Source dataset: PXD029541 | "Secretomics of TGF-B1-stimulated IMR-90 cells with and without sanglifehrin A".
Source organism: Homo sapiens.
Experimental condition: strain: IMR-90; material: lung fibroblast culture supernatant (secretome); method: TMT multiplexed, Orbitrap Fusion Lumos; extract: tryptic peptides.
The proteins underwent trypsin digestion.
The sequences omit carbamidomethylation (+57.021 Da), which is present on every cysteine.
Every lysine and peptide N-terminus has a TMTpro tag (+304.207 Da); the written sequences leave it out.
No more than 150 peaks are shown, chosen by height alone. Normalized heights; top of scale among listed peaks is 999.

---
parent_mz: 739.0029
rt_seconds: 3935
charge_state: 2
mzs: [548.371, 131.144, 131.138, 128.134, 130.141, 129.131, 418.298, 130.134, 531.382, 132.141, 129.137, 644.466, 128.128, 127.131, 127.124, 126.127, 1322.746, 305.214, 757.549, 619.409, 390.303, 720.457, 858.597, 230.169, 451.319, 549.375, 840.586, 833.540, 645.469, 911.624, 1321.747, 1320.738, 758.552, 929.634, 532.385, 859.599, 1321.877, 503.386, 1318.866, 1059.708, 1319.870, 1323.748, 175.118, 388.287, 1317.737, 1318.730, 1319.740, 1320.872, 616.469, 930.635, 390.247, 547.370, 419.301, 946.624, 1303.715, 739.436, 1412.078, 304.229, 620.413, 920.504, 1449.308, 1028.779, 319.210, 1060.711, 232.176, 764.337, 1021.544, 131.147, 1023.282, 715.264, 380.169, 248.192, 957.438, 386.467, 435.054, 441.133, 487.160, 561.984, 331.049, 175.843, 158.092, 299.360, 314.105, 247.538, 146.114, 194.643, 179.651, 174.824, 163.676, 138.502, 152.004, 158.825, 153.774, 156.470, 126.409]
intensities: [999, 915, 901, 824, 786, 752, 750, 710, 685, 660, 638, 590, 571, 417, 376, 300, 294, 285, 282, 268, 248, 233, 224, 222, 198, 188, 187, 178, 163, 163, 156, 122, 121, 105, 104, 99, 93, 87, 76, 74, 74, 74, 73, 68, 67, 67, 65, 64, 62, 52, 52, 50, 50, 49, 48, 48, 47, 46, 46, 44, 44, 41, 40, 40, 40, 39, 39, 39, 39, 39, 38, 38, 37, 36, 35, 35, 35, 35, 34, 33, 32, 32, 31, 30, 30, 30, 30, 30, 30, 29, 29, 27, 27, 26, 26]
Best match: LLLITAPK (prob. 99%)
Modifications: only the fixed ones | Backbone bonds with an ion: 7 of 7 | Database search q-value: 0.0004 | Organism: Homo sapiens
Peak labels: 451.32 is y1; 548.37 is y2; 619.41 is y3; 720.46 is y4; 833.54 is y5; 946.62 is y6; 1059.71 is y7; 418.30 is b1; 531.38 is b2; 644.47 is b3; 757.55 is b4; 858.60 is b5; 929.63 is b6; 840.59 is b5-H2O; 911.62 is b6-H2O; 390.30 is a1; 503.39 is a2; 616.47 is a3; 305.21 is cleaved tag; 126.13 is reporter; 127.12 is reporter; 127.13 is reporter; 128.13 is reporter; 128.13 is reporter; 129.13 is reporter; 129.14 is reporter; 130.13 is reporter; 130.14 is reporter; 131.14 is reporter; 131.14 is reporter; 131.15 is reporter; 132.14 is reporter; 419.30 is b1 M+1; 532.39 is b2 M+1; 549.38 is y2 M+1; 620.41 is y3 M+1; 645.47 is b3 M+1; 758.55 is b4 M+1; 859.60 is b5 M+1; 930.64 is b6 M+1; 1060.71 is y7 M+1